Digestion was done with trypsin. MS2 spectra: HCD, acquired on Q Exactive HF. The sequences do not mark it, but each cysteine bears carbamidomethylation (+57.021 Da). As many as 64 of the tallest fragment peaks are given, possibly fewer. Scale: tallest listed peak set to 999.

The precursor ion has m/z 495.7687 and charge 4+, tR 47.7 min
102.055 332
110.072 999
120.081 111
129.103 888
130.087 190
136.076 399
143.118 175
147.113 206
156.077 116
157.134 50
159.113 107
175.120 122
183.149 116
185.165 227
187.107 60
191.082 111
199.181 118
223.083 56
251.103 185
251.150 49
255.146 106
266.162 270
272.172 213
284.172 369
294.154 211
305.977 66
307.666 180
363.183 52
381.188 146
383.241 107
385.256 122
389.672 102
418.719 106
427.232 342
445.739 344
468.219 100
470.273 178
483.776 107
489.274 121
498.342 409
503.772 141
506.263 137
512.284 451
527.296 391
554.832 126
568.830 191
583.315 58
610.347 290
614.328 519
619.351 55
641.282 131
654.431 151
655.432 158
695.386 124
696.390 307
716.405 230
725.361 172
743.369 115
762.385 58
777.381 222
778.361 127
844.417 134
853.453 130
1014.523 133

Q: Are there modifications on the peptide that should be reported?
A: Negative.

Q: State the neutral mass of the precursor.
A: By the relation M = (m/z − 1.00728) × 4, M is 1979.046 Da.

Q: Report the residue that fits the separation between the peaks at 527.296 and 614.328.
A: Measured gap 87.032 versus residue mass 87.032: a match to serine (S).

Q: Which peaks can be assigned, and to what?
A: y1 = 147.113 | y2 = 284.172 | y3 = 383.241 | y4 = 470.273 | y5 = 527.296 | y6 = 614.328 | y6 2+ = 307.666 | y7 = 743.369 | y8 = 844.417 | y10 = 1014.523 | b4 = 506.263 | b6 = 716.405 | b7 = 853.453 | b7 2+ = 427.232 | b8 2+ = 483.776 | b9 2+ = 512.284 | b10 2+ = 568.830 | b11 2+ = 619.351 | y1-H2O = 129.103 | y1-NH3 = 130.087 | y2-H2O = 266.162 | y5-H2O 2+ = 255.146 | y7-H2O = 725.361 | y7-H2O 2+ = 363.183 | b7-NH3 2+ = 418.719 | b9-NH3 2+ = 503.772 | b11-H2O 2+ = 610.347 | int SV-CO = 159.113 | int SV = 187.107 | int LH = 251.150 | int GSVH = 381.188 | Imm-E = 102.055 | Imm-H = 110.072 | Imm-Y = 136.076

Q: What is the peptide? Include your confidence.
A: KVDYPLHIGITESGSVHK (confidence 0.99)